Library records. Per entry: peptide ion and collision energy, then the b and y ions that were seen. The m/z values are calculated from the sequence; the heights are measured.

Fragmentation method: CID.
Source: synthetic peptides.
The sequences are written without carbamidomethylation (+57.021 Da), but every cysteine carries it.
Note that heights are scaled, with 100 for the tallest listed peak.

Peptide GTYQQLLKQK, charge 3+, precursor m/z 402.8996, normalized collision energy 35
138.089 (1) = y2^2
147.113 (1) = y1
159.076 (10) = b2
202.137 (1) = y3^2
258.679 (1) = y4^2
275.171 (1) = y2
315.221 (1) = y5^2
322.140 (1) = b3
379.250 (3) = y6^2
403.266 (1) = y3
443.279 (13) = y7^2
450.198 (1) = b4
466.764 (1) = b8^2
516.350 (2) = y4
524.811 (100) = y8^2
530.793 (2) = b9^2
575.335 (1) = y9^2
578.257 (1) = b5
629.434 (1) = y5
691.341 (1) = b6
757.493 (1) = y6
804.425 (1) = b7
932.520 (1) = b8

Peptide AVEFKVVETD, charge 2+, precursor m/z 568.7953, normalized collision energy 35
171.113 (9) = b2
235.092 (34) = y2
288.163 (1) = b5^2
300.155 (10) = b3
345.687 (1) = y6^2
364.135 (40) = y3
387.231 (2) = b7^2
419.221 (3) = y7^2
447.224 (12) = b4
451.753 (2) = b8^2
463.203 (13) = y4
483.743 (26) = y8^2
502.277 (44) = b9^2
533.277 (5) = y9^2
562.272 (2) = y5
575.319 (3) = b5
674.387 (21) = b6
690.367 (12) = y6
773.456 (100) = b7
837.435 (32) = y7
902.498 (57) = b8
966.478 (57) = y8
1003.546 (7) = b9
1065.546 (1) = y9

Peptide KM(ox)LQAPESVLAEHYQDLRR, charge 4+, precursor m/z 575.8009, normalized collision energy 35
166.114 (1) = y2^2
175.119 (6) = y1
187.115 (1) = y4^3
195.114 (1) = b3^2
222.656 (16) = y3^2
229.801 (1) = y5^3
259.144 (2) = b4^2
276.138 (2) = b2
280.169 (1) = y4^2
284.156 (2) = y6^3
294.662 (1) = b5^2
331.220 (1) = y2
343.189 (4) = b6^2
344.198 (1) = y5^2
372.856 (2) = y8^3
389.222 (4) = b3
396.535 (3) = y9^3
407.710 (3) = b7^2
425.730 (2) = y6^2
434.230 (14) = y10^3
444.304 (4) = y3
451.226 (8) = b8^2
467.253 (4) = y11^3
484.250 (5) = b13^3
494.260 (13) = y7^2
496.264 (17) = y12^3
500.760 (10) = b9^2
517.280 (11) = b4
538.605 (6) = b14^3
539.278 (10) = y13^3
557.302 (24) = b10^2
558.781 (25) = y8^2
581.291 (1) = b15^3
588.317 (27) = b5
594.299 (57) = y9^2
595.308 (17) = y15^3
650.841 (100) = y10^2
657.328 (4) = b17^3
657.342 (4) = b12^2
685.370 (5) = b6
687.390 (5) = y5
700.376 (23) = y11^2
709.362 (8) = b18^3
724.700 (18) = y18^3
725.872 (7) = b13^2
743.892 (80) = y12^2
807.403 (3) = b14^2
808.413 (16) = y13^2
814.413 (11) = b7
850.453 (1) = y6
856.939 (33) = y14^2
871.433 (1) = b15^2
892.458 (8) = y15^2
901.445 (5) = b8
928.946 (27) = b16^2
956.487 (4) = y16^2
985.488 (1) = b17^2
987.512 (1) = y7
1000.513 (4) = b9
1063.539 (1) = b18^2
1086.547 (1) = y18^2
1113.597 (1) = b10
1184.634 (1) = b11
1187.592 (1) = y9
1313.677 (1) = b12
1450.736 (1) = b13